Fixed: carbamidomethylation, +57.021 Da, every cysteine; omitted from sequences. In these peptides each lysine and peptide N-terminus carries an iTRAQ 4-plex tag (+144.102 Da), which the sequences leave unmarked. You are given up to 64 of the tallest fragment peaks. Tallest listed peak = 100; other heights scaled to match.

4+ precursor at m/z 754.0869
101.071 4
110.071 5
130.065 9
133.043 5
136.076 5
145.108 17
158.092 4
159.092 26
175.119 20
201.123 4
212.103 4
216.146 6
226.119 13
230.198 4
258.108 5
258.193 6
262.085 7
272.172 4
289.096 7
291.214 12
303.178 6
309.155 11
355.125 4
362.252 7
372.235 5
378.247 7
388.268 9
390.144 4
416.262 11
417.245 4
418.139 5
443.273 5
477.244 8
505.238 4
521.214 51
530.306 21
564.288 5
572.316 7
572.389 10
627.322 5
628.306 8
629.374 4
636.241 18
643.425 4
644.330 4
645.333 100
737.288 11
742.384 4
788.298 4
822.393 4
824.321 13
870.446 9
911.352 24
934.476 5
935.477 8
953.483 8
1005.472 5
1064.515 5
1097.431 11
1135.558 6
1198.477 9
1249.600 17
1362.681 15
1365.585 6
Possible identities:
  ASLNDPQTVTCQENLTWSSTN[Deamidated]GCER: 0.99
Mods: deamidation on N21; Explained intensity: 67%; Bonds covered: 15 of 24; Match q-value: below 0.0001; Taxon: Mus musculus; Precursor neutral mass: 3012.318 Da; Stretches of unproven order: T8-L15, G22-E24
Marked peaks: b5 at 645.333 | y4 at 521.214 | immonium W at 159.092 | y8 at 911.352 | b4 at 530.306 | y1 at 175.119 | y5 at 636.241 | whole tag at 145.108 | y7 at 824.321 | int(PQ) at 226.119 | y9 at 1097.431 | y6 at 737.288 | b3 at 416.262 | a3 at 388.268 | b7 at 870.446 | y10 at 1198.477 | b8-H2O at 953.483 | b5-NH3 at 628.306 | int(CQ) at 289.096 | int(TC) at 262.085 | b2 at 303.178 | b1 at 216.146 | immonium C(cam) at 133.043 | int(QE) at 258.108 | int(CQE) at 418.139 | b5-H2O at 627.322 | int(SL) at 201.123 | b6 at 742.384 | immonium Q at 101.071 | int(TCQ) at 390.144 | y1-NH3 at 158.092

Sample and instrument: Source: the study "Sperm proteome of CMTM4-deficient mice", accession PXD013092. The sample was sourced from Mus musculus. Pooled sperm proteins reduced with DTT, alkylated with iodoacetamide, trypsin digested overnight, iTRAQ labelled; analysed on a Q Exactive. The digestion used trypsin. Acquired on Q Exactive.